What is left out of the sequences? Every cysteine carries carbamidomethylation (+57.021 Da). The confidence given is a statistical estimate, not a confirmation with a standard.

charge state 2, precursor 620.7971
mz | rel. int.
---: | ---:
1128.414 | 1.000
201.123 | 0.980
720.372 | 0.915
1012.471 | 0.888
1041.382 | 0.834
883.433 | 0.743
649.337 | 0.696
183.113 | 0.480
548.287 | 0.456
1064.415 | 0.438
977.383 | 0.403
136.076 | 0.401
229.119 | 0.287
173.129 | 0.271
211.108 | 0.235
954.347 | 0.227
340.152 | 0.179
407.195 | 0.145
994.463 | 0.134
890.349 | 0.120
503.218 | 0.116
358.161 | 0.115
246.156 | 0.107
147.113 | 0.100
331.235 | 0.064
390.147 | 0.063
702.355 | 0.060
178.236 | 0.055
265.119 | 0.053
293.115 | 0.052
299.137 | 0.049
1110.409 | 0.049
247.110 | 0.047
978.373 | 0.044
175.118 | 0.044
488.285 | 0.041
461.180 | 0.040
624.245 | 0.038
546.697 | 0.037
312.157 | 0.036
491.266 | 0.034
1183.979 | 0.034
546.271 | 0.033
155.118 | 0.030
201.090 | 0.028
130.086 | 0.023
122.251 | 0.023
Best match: EVEYATGCAIK, 99%
PTMs: only the fixed ones | Formula: C53H85N13O19S | Calculated monoisotopic mass: 1239.5805 Da | Matched intensity: 59%
Fragment ions: {"147.11": "y1", "331.24": "y3", "491.27": "y4", "548.29": "y5", "649.34": "y6", "720.37": "y7", "883.43": "y8", "1012.47": "y9", "229.12": "b2", "358.16": "b3", "130.09": "y1-NH3", "702.36": "y7-H2O", "994.46": "y9-H2O", "211.11": "b2-H2O", "340.15": "b3-H2O", "503.22": "b4-H2O", "201.12": "a2", "265.12": "int. EY-CO", "293.12": "int. EY", "390.15": "int. ATGC", "136.08": "imm Y"}

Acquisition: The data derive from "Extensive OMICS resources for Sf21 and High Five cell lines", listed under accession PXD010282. Species listed for the study: Spodoptera frugiperda and Trichoplusia ni. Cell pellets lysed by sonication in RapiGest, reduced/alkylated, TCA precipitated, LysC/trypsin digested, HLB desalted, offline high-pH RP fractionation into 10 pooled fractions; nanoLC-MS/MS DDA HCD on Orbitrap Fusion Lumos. Experimental condition: strain: High Five; material: cells; extract: tryptic peptides, high pH reversed-phase prefractionated; method: MaxQuant Andromeda peak list, HCD FTMS. Proteolysis was carried out with trypsin. The peak lists were processed by MaxQuant, which moves fragments of known charge to their 1+ m/z.